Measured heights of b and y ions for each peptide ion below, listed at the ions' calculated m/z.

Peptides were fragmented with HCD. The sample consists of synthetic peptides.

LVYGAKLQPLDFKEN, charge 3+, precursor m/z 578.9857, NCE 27
213.16 : 27 b2
262.10 : 1 y2
390.20 : 3 y3
431.72 : 9 y7++
537.27 : 8 y4
616.34 : 2 y10++
651.86 : 3 y11++
652.29 : 9 y5
680.37 : 17 y12++
761.90 : 100 y13++
765.38 : 2 y6
811.43 : 8 y14++
862.43 : 19 y7
873.52 : 4 b8
990.49 : 2 y8
1103.57 : 2 y9

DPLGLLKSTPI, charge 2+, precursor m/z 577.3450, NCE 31
213.09 : 39 b2
229.15 : 100 y2
326.17 : 26 b3
383.19 : 21 b4
496.28 : 17 b5
519.83 : 12 y10++
545.33 : 14 y5
609.36 : 12 b6
658.41 : 22 y6
771.50 : 9 y7
824.49 : 4 b8
828.52 : 38 y8
925.54 : 21 b9
941.60 : 8 y9

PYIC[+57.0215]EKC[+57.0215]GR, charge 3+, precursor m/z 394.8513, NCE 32
175.12 : 12 y1
196.59 : 1 y3++
232.14 : 17 y2
260.64 : 4 y4++
261.12 : 26 b2
325.16 : 2 y5++
374.21 : 7 b3
392.17 : 65 y3
405.17 : 90 y6++
461.72 : 44 y7++
520.27 : 45 y4
534.24 : 4 b4
543.25 : 24 y8++
649.31 : 45 y5
809.34 : 100 y6
922.42 : 7 y7

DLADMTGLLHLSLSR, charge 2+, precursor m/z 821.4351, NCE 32
175.12 : 10 y1
229.12 : 77 b2
262.15 : 11 y2
300.16 : 26 b3
375.24 : 10 y3
413.25 : 4 y7++
415.18 : 47 b4
462.27 : 47 y4
469.79 : 3 y8++
498.30 : 14 y9++
546.22 : 9 b5
548.83 : 20 y10++
575.35 : 45 y5
614.35 : 30 y11++
647.27 : 6 b6
671.86 : 27 y12++
704.29 : 11 b7
707.38 : 39 y13++
712.41 : 92 y6
763.92 : 11 y14++
817.38 : 10 b8
825.49 : 75 y7
930.46 : 5 b9
938.58 : 19 y8
995.60 : 100 y9
1067.52 : 12 b10
1096.65 : 90 y10
1180.60 : 6 b11
1227.69 : 34 y11
1267.64 : 2 b12
1342.71 : 46 y12
1413.75 : 27 y13

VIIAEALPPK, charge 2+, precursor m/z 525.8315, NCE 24
147.11 : 2 y1
213.16 : 57 b2
244.17 : 2 y2
326.24 : 9 b3
341.22 : 41 y3
397.28 : 3 b4
419.76 : 13 y8++
454.30 : 4 y4
476.30 : 3 y9++
525.34 : 5 y5
526.32 : 3 b5
597.36 : 9 b6
654.38 : 15 y6
710.44 : 5 b7
725.42 : 39 y7
838.50 : 100 y8
951.59 : 6 y9

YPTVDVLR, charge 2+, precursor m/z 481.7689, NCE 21
175.12 : 1 y1
261.12 : 18 b2
301.19 : 1 y5++
351.71 : 4 y6++
362.17 : 4 b3
387.27 : 4 y3
400.24 : 100 y7++
461.24 : 2 b4
502.30 : 16 y4
576.27 : 2 b5
601.37 : 9 y5
702.41 : 34 y6
799.47 : 10 y7

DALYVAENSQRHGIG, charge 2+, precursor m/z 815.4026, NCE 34
187.07 : 38 b2
300.16 : 100 b3
383.20 : 9 y4
463.22 : 31 b4
499.24 : 3 y9++
534.76 : 10 y10++
539.30 : 8 y5
562.29 : 5 b5
584.30 : 9 y11++
633.32 : 3 b6
665.83 : 11 y12++
667.36 : 7 y6
692.83 : 3 b12++
721.34 : 9 b13++
722.37 : 4 y13++
754.40 : 10 y7
757.89 : 2 y14++
777.89 : 3 b14++
868.44 : 22 y8
963.44 : 1 b9
997.48 : 29 y9
1068.52 : 82 y10
1167.59 : 44 y11
1247.60 : 4 b11
1330.65 : 19 y12

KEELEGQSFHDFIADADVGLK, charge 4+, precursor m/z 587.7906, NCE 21
260.20 : 2 y2
301.68 : 3 y6++
315.16 : 2 b5++
317.22 : 7 y3
359.19 : 9 y7++
394.71 : 13 y8++
407.70 : 2 b7++
416.29 : 7 y4
483.22 : 1 b12+++
500.27 : 4 b4
512.26 : 2 y14+++
520.92 : 1 b13+++
531.31 : 17 y5
544.59 : 4 b14+++
582.30 : 8 y11++
593.28 : 1 b10++
602.35 : 21 y6
629.31 : 4 b5
650.79 : 10 b11++
654.66 : 1 y18+++
686.34 : 2 b6
717.38 : 54 y7
724.33 : 100 b12++
767.88 : 11 y14++
780.87 : 73 b13++
788.41 : 38 y8
814.39 : 1 b7
816.39 : 15 b14++
860.42 : 4 y16++
873.90 : 17 b15++
966.93 : 4 b17++

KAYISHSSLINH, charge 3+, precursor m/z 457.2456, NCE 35
156.08 : 100 y1
200.14 : 4 b2
270.12 : 34 y2
350.69 : 6 b6++
363.20 : 3 b3
383.20 : 12 y3
394.21 : 4 b7++
404.21 : 11 y7++
437.72 : 7 b8++
447.73 : 13 y8++
476.29 : 3 b4
496.29 : 7 y4
504.27 : 7 y9++
563.32 : 8 b5
583.32 : 12 y5
585.80 : 7 y10++
621.32 : 9 y11++
670.35 : 19 y6
700.38 : 2 b6
807.41 : 5 y7
874.44 : 2 b8
894.44 : 9 y8
987.53 : 2 b9
1007.53 : 2 y9

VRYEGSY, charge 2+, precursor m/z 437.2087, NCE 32
182.08 : 100 y1
256.18 : 16 b2
269.11 : 16 y2
274.64 : 1 b4++
303.16 : 1 b5++
419.24 : 6 b3
548.28 : 38 b4
605.30 : 57 b5
692.34 : 64 b6
774.34 : 6 y6

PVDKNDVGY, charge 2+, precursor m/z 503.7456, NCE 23
182.08 : 50 y1
197.13 : 59 b2
239.10 : 94 y2
312.16 : 9 b3
335.16 : 11 b6++
338.17 : 10 y3
384.70 : 52 b7++
413.21 : 32 b8++
440.25 : 7 b4
455.22 : 2 y8++
554.29 : 3 b5
567.24 : 2 y5
669.32 : 14 b6
695.34 : 6 y6
768.39 : 60 b7
810.36 : 100 y7
825.41 : 31 b8
909.43 : 31 y8

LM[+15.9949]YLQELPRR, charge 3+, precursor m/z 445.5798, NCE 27
175.12 : 2 y1
261.13 : 7 b2
271.18 : 4 y4++
399.73 : 6 y6++
424.19 : 2 b3
428.27 : 2 y3
456.27 : 13 y7++
537.81 : 100 y8++
541.36 : 2 y4
611.32 : 29 y9++

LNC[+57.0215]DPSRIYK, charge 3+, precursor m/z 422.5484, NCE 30
147.11 : 38 y1
228.13 : 17 b2
310.18 : 14 y2
382.23 : 100 y6++
423.26 : 9 y3
439.74 : 9 y7++
519.76 : 32 y8++
560.27 : 9 b9++
576.78 : 32 y9++
579.36 : 6 y4
666.39 : 14 y5
763.45 : 99 y6
843.38 : 7 b7
878.47 : 21 y7

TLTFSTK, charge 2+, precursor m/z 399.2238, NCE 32
147.11 : 27 y1
215.14 : 29 b2
248.16 : 37 y2
316.19 : 1 b3
335.19 : 64 y3
348.70 : 2 y6++
482.26 : 25 y4
583.31 : 100 y5
696.39 : 10 y6